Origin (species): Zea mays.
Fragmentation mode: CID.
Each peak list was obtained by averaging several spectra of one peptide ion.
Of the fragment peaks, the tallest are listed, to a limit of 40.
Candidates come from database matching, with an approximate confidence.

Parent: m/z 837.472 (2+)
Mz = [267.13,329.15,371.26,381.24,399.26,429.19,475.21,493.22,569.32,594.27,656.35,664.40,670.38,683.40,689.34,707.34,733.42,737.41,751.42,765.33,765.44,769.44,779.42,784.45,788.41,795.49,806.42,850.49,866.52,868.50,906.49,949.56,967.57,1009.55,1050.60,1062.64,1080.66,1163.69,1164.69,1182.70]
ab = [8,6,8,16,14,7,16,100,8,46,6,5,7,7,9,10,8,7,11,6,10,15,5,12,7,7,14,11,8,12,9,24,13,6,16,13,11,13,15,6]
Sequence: LATIPSSVVVLTPETF
Reliability: secure, 99%
Could also be: nothing close
Matched intensity: 77%
Stretches of unproven order: L1-I4, P5-S7, P13-E14, T15-F16
Assigned peaks:
- 267.13: y2
- 493.22: y4
- 594.27: y5
- 707.34: y6
- 806.42: y7
- 399.26: b4
- 670.38: b7
- 769.44: b8
- 868.50: b9
- 967.57: b10
- 1080.66: b11
- 475.21: y4-H2O
- 689.34: y6-H2O
- 788.41: y7-H2O
- 381.24: b4-H2O
- 751.42: b8-H2O
- 850.49: b9-H2O
- 949.56: b10-H2O
- 1062.64: b11-H2O
- 1163.69: b12-H2O
- 371.26: a4
- 429.19: TPET internal
- 569.32: PSSVVV internal
- 1164.69: b12-H2O M+1